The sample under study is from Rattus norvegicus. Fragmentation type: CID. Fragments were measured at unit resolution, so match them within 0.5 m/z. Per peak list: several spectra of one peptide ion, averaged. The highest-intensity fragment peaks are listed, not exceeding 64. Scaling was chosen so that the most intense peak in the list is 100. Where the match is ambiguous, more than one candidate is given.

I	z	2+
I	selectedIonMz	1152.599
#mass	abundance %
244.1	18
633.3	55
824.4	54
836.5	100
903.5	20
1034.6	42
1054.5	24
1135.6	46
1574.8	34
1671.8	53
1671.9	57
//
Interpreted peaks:
ion	m/z
y14²⁺	836.5
y14	1671.9
b5	633.3
y6	824.4
y9	1135.6
y8	1034.6
y13	1574.8
b9	1054.5
Best match: LLQDYPPNLDTPLPYLEFR
Est. probability: 0.90
Runners-up: none found
Mods: none
Chemical formula: C109H162N24O31
Protein: SH3 and multiple ankyrin repeat domains protein 3 (Shank3, Q9JLU4)
Order not shown by the fragments: L1-Y5, P7-L9, P12-L13, P14-R19